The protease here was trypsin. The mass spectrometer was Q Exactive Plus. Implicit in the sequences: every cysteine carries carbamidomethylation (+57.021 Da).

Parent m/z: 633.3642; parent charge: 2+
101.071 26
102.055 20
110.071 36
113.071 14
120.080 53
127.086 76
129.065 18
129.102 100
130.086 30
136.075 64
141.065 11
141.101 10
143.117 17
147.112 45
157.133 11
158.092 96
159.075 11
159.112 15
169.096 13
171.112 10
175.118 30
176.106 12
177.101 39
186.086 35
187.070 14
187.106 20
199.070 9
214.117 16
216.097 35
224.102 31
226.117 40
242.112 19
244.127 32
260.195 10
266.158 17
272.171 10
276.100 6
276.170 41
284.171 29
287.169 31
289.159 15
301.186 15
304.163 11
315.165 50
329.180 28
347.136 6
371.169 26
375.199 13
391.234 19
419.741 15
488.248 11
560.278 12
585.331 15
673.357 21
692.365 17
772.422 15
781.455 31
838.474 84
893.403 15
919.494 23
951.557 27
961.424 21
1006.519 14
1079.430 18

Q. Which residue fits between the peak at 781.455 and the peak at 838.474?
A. The separation is 57.019, consistent with glycine (G) at residue mass 57.021.

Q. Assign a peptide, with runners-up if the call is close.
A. VSGAIGPVTSLHK
Conf.: firm
Alternative assignments: n/a

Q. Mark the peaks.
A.
147.112 y1
284.171 y2
585.331 y5
781.455 y7
391.234 y7++
838.474 y8
419.741 y8++
951.557 y9
187.106 b2
244.127 b3
315.165 b4
129.102 y1-H2O
130.086 y1-NH3
266.158 y2-H2O
169.096 b2-H2O
226.117 b3-H2O
159.112 a2
287.169 a4
216.097 int(SGA)
329.180 int(SGAI)
110.071 imm. H

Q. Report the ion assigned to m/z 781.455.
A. The peak at m/z 781.455 is y7: the last 7 residues (PVTSLHK), charge 1+.

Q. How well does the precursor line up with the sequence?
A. Theoretical m/z = 633.3642, thus error = -0.1 ppm.

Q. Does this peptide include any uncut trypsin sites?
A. Zero.

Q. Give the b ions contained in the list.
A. b2, b3 and b4.